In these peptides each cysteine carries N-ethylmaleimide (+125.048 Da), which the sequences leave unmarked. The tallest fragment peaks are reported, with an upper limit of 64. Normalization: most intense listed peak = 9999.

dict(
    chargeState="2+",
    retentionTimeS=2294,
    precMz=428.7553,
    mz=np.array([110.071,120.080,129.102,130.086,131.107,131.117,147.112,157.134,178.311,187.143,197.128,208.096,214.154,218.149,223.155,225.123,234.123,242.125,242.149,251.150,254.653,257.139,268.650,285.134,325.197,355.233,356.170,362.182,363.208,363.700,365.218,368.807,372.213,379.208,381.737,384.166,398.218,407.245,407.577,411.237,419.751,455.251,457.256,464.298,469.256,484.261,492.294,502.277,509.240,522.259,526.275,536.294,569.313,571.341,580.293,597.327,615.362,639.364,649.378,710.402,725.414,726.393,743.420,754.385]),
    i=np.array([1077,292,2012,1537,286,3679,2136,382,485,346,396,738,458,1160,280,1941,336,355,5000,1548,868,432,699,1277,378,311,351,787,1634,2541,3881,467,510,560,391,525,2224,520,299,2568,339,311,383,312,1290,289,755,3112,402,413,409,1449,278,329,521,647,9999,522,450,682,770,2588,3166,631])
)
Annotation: 147.112 [y1], 218.149 [y2], 365.218 [y3], 502.277 [y4], 615.362 [y5], 743.420 [y6], 372.213 [y6^2], 242.149 [b2], 355.233 [b3], 492.294 [b4], 639.364 [b5], 710.402 [b6], 129.102 [y1-H2O], 130.086 [y1-NH3], 726.393 [y6-NH3], 363.700 [y6-NH3^2], 225.123 [b2-NH3], 214.154 [a2], 464.298 [a4], 419.751 [prec-H2O^2], 223.155 [int(LH-CO)], 251.150 [int(LH)], 257.139 [int(HF-CO)], 285.134 [int(HF)], 356.170 [int(HFA)], 379.208 [int(QLH)], 398.218 [int(LHF)], 469.256 [int(LHFA)], 526.275 [int(QLHF)], 110.071 [imm. H], 120.080 [imm. F]
Top candidate: LQLHFAK
Estimated confidence: secure
Other candidates: nothing close
Chemical formula: C41H65N11O9
Theoretical neutral mass: 855.4967 Da
Mass error: -0.7 ppm
Bond coverage: 6 of 6
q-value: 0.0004

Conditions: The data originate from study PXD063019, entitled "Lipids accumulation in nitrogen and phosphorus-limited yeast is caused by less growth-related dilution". The study's record names Yarrowia lipolytica and Rhodotorula toruloides. Sample details: strain: IFO0880; material: cells; method: label-free data-dependent acquisition, Orbitrap Fusion Lumos. The protease used was trypsin. Tandem mass spectra were obtained by HCD.